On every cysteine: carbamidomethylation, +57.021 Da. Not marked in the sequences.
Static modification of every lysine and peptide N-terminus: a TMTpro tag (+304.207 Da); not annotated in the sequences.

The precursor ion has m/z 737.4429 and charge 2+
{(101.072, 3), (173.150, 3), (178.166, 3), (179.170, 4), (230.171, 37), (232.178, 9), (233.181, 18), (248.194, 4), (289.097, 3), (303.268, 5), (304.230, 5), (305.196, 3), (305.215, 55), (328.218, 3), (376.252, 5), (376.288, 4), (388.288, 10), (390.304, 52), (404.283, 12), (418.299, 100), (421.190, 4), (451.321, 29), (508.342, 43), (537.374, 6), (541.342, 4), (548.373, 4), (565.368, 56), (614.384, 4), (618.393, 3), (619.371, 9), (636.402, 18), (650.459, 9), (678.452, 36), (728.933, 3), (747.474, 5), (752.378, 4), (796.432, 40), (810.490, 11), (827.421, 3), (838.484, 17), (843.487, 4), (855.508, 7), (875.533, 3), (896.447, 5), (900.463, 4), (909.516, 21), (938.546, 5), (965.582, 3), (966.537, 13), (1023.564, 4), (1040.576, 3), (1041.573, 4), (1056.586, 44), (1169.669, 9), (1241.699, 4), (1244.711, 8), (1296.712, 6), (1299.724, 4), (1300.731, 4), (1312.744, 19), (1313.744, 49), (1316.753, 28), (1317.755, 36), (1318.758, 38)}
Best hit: IFLCQGK 99%
Molecular formula: C55[13C]14H114N12[15N]4O16S
Calculated monoisotopic mass: 1472.8671 Da
Neutral mass: 1472.871 Da
Residues the ladder does not order: none
Peak assignments:
101.072  Imm-Q
289.097  internal CQ
305.215  cleaved tag
390.304  a1
418.299  b1
421.190  internal FLC
451.321  y1
508.342  y2
537.374  a2
565.368  b2
618.393  y3-H2O
619.371  y3-NH3
636.402  y3
650.459  a3
678.452  b3
728.933  prec-NH3 2+
796.432  y4
810.490  a4
838.484  b4
909.516  y5
938.546  a5
966.537  b5
1023.564  b6
1056.586  y6

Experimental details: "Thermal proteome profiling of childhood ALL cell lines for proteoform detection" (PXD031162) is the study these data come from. The sample analysed here came from Homo sapiens. The sample: material: cells; health: childhood B cell precursor acute lymphoblastic leukemia; extract: soluble protein after heat treatment; fraction: 56. The sample was digested using trypsin. Fragmentation was carried out by HCD, with Q Exactive HF as the instrument.